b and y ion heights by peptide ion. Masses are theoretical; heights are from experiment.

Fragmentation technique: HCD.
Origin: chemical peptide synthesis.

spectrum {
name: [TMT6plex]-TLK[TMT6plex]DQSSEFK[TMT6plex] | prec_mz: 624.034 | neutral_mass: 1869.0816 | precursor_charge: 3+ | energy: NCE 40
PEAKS
331.218=300 = b(1)
376.276=520 = y(1)
401.284=90 = b(3) 2+
444.302=120 = b(2)
458.797=1000 = b(4) 2+
522.826=130 = b(5) 2+
523.344=390 = y(2)
566.342=100 = b(6) 2+
609.858=120 = b(7) 2+
652.387=170 = y(3)
674.380=240 = b(8) 2+
713.901=100 = y(8) 2+
739.419=250 = y(4)
747.914=50 = b(9) 2+
770.443=110 = y(9) 2+
826.451=260 = y(5)
916.587=110 = b(4)
954.509=310 = y(6)
1069.536=190 = y(7)
1347.752=30 = b(8)
}

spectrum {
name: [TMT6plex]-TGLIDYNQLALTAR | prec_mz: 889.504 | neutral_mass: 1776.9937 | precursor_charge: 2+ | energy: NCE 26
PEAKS
175.119=270 = y(1)
246.156=60 = y(2)
331.218=290 = b(1)
347.204=110 = y(3)
388.239=130 = b(2)
460.288=70 = y(4)
501.323=410 = b(3)
531.325=100 = y(5)
614.407=330 = b(4)
644.409=50 = y(6)
729.434=1000 = b(5)
772.468=40 = y(7)
886.510=80 = y(8)
892.498=80 = b(6)
1006.541=70 = b(7)
1049.574=650 = y(9)
1134.599=70 = b(8)
1164.601=210 = y(10)
1247.683=60 = b(9)
1277.685=150 = y(11)
1318.720=80 = b(10)
1390.769=40 = y(12)
1431.804=50 = b(11)
1447.790=120 = y(13)
1532.852=20 = b(12)
1603.889=40 = b(13)
}

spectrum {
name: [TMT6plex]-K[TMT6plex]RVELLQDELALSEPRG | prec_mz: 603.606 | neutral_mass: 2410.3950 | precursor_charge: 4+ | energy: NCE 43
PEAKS
294.218=30 = b(1) 2+
324.552=130 = b(4) 3+
329.193=600 = y(3)
362.246=40 = b(5) 3+
442.627=60 = b(7) 3+
458.236=40 = y(4)
480.969=420 = b(8) 3+
486.324=190 = b(4) 2+
542.866=130 = b(5) 2+
545.268=420 = y(5)
599.408=140 = b(6) 2+
658.352=260 = y(6)
663.437=130 = b(7) 2+
720.951=1000 = b(8) 2+
729.389=360 = y(7)
785.472=410 = b(9) 2+
842.014=40 = b(10) 2+
842.473=120 = y(8)
}

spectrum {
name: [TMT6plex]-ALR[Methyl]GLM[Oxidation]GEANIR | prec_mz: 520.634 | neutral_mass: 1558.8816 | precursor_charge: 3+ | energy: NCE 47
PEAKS
175.119=1000 = y(1)
288.203=150 = y(2)
292.708=70 = b(3) 2+
321.218=260 = b(4) 2+
377.760=220 = b(5) 2+
402.246=160 = y(3)
451.278=60 = b(6) 2+
473.283=680 = y(4)
479.789=80 = b(7) 2+
544.310=70 = b(8) 2+
584.408=30 = b(3)
602.326=170 = y(5)
641.430=200 = b(4)
659.347=700 = y(6)
754.514=90 = b(5)
}

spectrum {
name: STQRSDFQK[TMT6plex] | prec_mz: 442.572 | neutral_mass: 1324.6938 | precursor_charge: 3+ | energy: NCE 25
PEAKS
189.087=210 = b(2)
252.671=70 = y(2) 2+
326.205=60 = y(3) 2+
338.156=60 = b(6) 2+
376.276=850 = y(1)
411.691=60 = b(7) 2+
473.247=40 = b(4)
475.720=30 = b(8) 2+
504.334=370 = y(2)
569.314=1000 = y(7) 2+
619.838=100 = y(8) 2+
675.306=370 = b(6)
822.374=210 = b(7)
}

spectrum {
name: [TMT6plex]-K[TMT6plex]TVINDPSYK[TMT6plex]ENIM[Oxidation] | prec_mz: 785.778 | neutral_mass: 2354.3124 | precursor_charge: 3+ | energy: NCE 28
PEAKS
166.053=60 = y(1)
279.137=30 = y(2)
294.218=10 = b(1) 2+
344.742=20 = b(2) 2+
393.180=10 = y(3)
394.276=90 = b(3) 2+
450.818=80 = b(4) 2+
507.839=60 = b(5) 2+
565.353=1000 = b(6) 2+
587.428=10 = b(1)
613.818=70 = y(8) 2+
657.395=40 = b(8) 2+
738.927=20 = b(9) 2+
787.544=20 = b(3)
879.481=20 = y(5)
900.628=20 = b(4)
917.556=30 = b(10) 2+
982.077=30 = b(11) 2+
1014.671=20 = b(5)
1039.099=40 = b(12) 2+
1042.544=10 = y(6)
1095.641=20 = b(13) 2+
1129.698=60 = b(6)
1226.629=130 = y(8)
}

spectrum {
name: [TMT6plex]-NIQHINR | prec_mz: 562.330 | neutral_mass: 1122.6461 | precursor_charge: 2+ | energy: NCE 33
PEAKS
175.119=990 = y(1)
289.162=180 = y(2)
344.213=500 = b(1)
361.711=910 = b(4) 2+
402.246=170 = y(3)
418.253=250 = b(5) 2+
457.297=400 = b(2)
475.274=480 = b(6) 2+
539.305=390 = y(4)
585.356=1000 = b(3)
667.363=380 = y(5)
722.415=810 = b(4)
780.448=390 = y(6)
835.499=290 = b(5)
949.542=500 = b(6)
}

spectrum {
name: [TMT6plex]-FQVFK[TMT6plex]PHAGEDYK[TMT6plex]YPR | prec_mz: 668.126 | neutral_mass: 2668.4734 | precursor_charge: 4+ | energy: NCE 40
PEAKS
175.119=380 = y(1)
272.172=250 = y(2)
377.239=340 = b(1)
396.750=30 = y(4) 2+
435.235=100 = y(3)
448.273=50 = b(7) 3+
471.952=30 = b(8) 3+
478.282=1000 = y(5) 2+
490.959=40 = b(9) 3+
505.297=630 = b(2)
535.795=180 = y(6) 2+
554.850=810 = b(5) 2+
572.315=130 = b(11) 3+
600.317=30 = y(7) 2+
603.376=70 = b(6) 2+
604.366=480 = b(3)
628.827=120 = y(8) 2+
640.356=60 = y(12) 3+
664.346=200 = y(9) 2+
671.905=220 = b(7) 2+
689.379=60 = y(13) 3+
707.424=60 = b(8) 2+
722.402=70 = y(14) 3+
732.875=230 = y(10) 2+
735.935=30 = b(9) 2+
745.756=60 = b(13) 3+
751.434=340 = b(4)
765.088=70 = y(15) 3+
781.402=490 = y(11) 2+
792.493=50 = y(4)
800.456=200 = b(10) 2+
832.461=140 = b(15) 3+
857.969=210 = b(11) 2+
939.501=50 = b(12) 2+
955.556=360 = y(5)
960.031=40 = y(12) 2+
1033.565=60 = y(13) 2+
1070.583=110 = y(6)
1083.099=40 = y(14) 2+
1108.692=50 = b(5)
1199.626=30 = y(7)
1256.647=250 = y(8)
1327.684=240 = y(9)
1464.743=70 = y(10)
1561.796=280 = y(11)
}

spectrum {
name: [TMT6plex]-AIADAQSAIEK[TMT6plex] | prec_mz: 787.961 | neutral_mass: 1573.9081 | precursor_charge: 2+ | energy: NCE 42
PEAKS
301.207=910 = b(1)
376.276=800 = y(1)
414.291=420 = b(2)
485.328=180 = b(3)
505.318=340 = y(2)
600.355=1000 = b(4)
618.402=170 = y(3)
671.393=300 = b(5)
776.472=140 = y(5)
799.451=230 = b(6)
886.483=150 = b(7)
975.567=120 = y(7)
1161.631=100 = y(9)
}

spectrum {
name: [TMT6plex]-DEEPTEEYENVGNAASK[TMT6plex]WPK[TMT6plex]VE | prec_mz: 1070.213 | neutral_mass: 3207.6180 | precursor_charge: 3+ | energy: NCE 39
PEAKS
148.060=20 = y(1)
345.197=670 = b(1)
444.263=10 = y(5) 2+
474.240=620 = b(2)
603.282=1000 = b(3)
604.387=120 = y(3)
622.892=40 = y(6) 2+
666.408=60 = y(7) 2+
700.335=90 = b(4)
701.440=980 = y(4)
701.927=50 = y(8) 2+
737.445=40 = y(9) 2+
801.383=170 = b(5)
822.977=50 = y(11) 2+
872.512=20 = y(12) 2+
887.519=210 = y(5)
930.425=300 = b(6)
1059.468=400 = b(7)
1161.561=20 = b(17) 2+
1222.531=100 = b(8)
1244.777=30 = y(6)
1331.809=40 = y(7)
1351.574=80 = b(9)
1402.846=20 = y(8)
1465.617=70 = b(10)
1564.685=20 = b(11)
1621.707=10 = b(12)
1644.947=20 = y(11)
}